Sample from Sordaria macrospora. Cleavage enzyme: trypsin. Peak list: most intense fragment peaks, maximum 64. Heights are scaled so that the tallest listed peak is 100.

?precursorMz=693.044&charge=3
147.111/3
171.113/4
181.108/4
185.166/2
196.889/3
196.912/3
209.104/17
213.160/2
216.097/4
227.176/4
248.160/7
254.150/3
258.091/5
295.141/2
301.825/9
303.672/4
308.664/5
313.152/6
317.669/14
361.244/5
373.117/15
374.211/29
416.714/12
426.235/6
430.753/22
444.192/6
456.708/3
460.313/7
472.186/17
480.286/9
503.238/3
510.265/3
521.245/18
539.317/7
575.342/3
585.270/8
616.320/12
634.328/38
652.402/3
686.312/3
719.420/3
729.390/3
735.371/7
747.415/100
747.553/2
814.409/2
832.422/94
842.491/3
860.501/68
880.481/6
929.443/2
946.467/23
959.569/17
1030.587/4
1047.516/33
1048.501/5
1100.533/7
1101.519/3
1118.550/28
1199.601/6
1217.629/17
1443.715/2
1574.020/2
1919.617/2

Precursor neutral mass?
Taking the proton mass 1.00728 off the m/z and then multiplying by 3 gives 2076.110 Da.

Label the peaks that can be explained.
147.11	y1
248.16	y2
361.24	y3
460.31	y4
575.34	y5
735.37	y6
832.42	y7
416.71	y7(2+)
946.47	y8
1047.52	y9
1118.55	y10
1217.63	y11
209.10	b2
521.25	b5
634.33	b6
317.67	b6(2+)
747.42	b7
374.21	b7(2+)
860.50	b8
430.75	b8(2+)
959.57	b9
480.29	b9(2+)
814.41	y7-H2O
929.44	y8-NH3
1100.53	y10-H2O
1101.52	y10-NH3
1199.60	y11-H2O
503.24	b5-H2O
616.32	b6-H2O
308.66	b6-H2O(2+)
842.49	b8-H2O
181.11	a2
719.42	a7
171.11	internal VA
185.17	internal IV-CO
213.16	internal IV
216.10	internal NT
227.18	internal IL
258.09	internal PC(+57.02)
295.14	internal PNT-H2O
313.15	internal PNT
373.12	internal PC(+57.02)D
426.24	internal PNTI
472.19	internal PC(+57.02)DV
539.32	internal PNTIL
585.27	internal PC(+57.02)DVL
652.40	internal PNTILI

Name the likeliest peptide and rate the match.
HAPNTILIVATNPC(+57.02)DVLTK - 0.99

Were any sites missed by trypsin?
No site was missed.

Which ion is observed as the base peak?
The peak at m/z 747.415 is the ion b7, which here means the first 7 residues (HAPNTIL), charge 1+.

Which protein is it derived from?
L-lactate dehydrogenase (SMACR_01412, A0A8S8ZVU1), residues 119 to 137.

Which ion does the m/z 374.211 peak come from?
It is b7(2+) at m/z 374.211: the first 7 residues (HAPNTIL), charge 2+.